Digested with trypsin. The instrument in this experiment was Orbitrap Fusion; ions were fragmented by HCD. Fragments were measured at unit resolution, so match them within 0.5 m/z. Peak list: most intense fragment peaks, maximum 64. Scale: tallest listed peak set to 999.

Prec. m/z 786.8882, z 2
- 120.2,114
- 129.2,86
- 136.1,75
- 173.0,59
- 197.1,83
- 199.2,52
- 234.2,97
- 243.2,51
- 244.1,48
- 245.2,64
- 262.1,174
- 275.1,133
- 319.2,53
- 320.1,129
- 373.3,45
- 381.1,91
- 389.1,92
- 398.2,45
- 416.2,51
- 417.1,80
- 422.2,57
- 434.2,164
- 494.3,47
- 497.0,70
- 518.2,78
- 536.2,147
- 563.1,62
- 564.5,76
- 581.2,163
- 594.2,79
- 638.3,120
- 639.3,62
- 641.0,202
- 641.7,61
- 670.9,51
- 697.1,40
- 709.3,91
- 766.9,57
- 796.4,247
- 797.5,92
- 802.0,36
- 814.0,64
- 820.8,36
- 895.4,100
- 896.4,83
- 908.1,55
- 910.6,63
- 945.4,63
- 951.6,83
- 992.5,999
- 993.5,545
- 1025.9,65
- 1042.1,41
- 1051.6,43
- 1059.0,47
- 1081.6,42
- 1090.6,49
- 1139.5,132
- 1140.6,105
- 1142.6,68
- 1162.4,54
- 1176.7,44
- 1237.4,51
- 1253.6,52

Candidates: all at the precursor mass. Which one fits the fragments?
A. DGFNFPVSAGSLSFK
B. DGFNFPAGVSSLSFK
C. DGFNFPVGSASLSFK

Select A (DGFNFPVSAGSLSFK). b and y ions that find a matching peak: 15 for A, 11 for B and 13 for C.

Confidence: 0.99
Fragment assignments: 120.2 [immonium F], 173.0 [b(2)], 320.1 [b(3)], 381.1 [y(3)], 416.2 [b(4)-18], 417.1 [b(4)-17], 434.2 [b(4)], 494.3 [y(4)], 563.1 [b(5)-18], 581.2 [b(5) or y(5)], 638.3 [y(6)], 639.3 [y(6) 13C], 709.3 [y(7)], 796.4 [y(8)], 797.5 [y(8) 13C], 895.4 [y(9)], 992.5 [y(10)], 993.5 [y(10) 13C], 1139.5 [y(11)], 1140.6 [y(11) 13C], 1253.6 [y(12)]